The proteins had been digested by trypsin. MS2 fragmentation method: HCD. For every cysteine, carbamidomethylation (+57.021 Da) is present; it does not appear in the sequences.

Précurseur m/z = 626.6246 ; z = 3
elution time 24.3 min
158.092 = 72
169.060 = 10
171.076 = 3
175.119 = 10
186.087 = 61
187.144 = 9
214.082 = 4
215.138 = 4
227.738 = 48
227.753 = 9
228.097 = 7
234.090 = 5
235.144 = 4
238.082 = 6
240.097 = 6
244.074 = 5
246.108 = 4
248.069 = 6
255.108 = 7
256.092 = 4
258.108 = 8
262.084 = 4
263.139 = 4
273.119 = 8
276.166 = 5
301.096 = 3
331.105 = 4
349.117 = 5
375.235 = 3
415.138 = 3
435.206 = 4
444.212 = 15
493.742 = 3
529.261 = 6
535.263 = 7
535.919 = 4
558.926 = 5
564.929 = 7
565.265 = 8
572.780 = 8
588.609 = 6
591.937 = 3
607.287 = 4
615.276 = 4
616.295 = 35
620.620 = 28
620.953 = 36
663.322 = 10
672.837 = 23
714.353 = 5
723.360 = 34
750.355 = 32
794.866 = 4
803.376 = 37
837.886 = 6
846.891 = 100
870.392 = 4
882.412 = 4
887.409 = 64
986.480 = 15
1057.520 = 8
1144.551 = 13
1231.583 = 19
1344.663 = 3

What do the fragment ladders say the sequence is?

Precursor m/z 626.6246, charge 3+, neutral mass 1876.852 Da.

y ions in order from the C-terminus, measured from water plus a proton (19.018):
y1 175.119: +156.101 = R
y2 276.166: +101.047 = T
y3 375.235: +99.069 = V
y4 535.263: +160.028 = C(+57.02)
y5 663.322: +128.059 = Q
y6 750.355: +87.033 = S
y7 887.409: +137.054 = H
y8 986.480: +99.071 = V
y9 1057.520: +71.040 = A
y10 1144.551: +87.031 = S
y11 1231.583: +87.032 = S
y12 1344.663: +113.080 = L/I
Delta (MH+ - last y): 533.20 = residues not identified by this step

b ladder as read from the N-terminus, with a proton (1.007) as the base:
b2 186.087: +185.080 = possibly A + N, or G + Q
b3 273.119: +87.032 = S

From b 273.119, y 1344.663 and the neutral mass: 261.08 = possibly C(+57.02) + T, or M(+15.99) + N

From these steps alone: <gap 185.080>S<gap 261.08>LSSAVHSQCVTR. Mass does not tell L from I, so L stands for either.

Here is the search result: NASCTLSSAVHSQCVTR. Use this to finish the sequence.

Gap 185.080 -> NA (185.080)
Gap 261.08 -> C[Carbamidomethyl]T (261.078)
Total: 1876.852 Da calculated, 1876.852 Da from the precursor.

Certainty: confident, 99%
Peak assignments: a2 158.092 | b2-NH3 169.060 | y1 175.119 | b2 186.087 | internal-TL-CO 187.144 | internal-TL 215.138 | internal-SSA-H2O 228.097 | internal-CT-CO 234.090 | internal-CT-H2O 244.074 | internal-SSA 246.108 | internal-SC 248.069 | b3-H2O 255.108 | b3-NH3 256.092 | internal-CT 262.084 | b3 273.119 | y2 276.166 | internal-SCT-H2O 331.105 | internal-SCT 349.117 | y3 375.235 | b4-H2O 415.138 | y7-H2O²⁺ 435.206 | y7²⁺ 444.212 | y8²⁺ 493.742 | y9²⁺ 529.261 | y4 535.263 | y14³⁺ 535.919 | y15³⁺ 564.929 | y15³⁺ M+1 565.265 | y10²⁺ 572.780 | y16³⁺ 588.609 | y11-H2O²⁺ 607.287 | y11²⁺ 616.295 | precursor-H2O³⁺ 620.620 | precursor-NH3³⁺ 620.953 | y5 663.322 | y12²⁺ 672.837 | y13-H2O²⁺ 714.353 | y13²⁺ 723.360 | y6 750.355 | y14-NH3²⁺ 794.866 | y14²⁺ 803.376 | y15-H2O²⁺ 837.886 | y15²⁺ 846.891 | y7-NH3 870.392 | y16²⁺ 882.412 | y7 887.409 | y8 986.480 | y9 1057.520 | y10 1144.551 | y11 1231.583 | y12 1344.663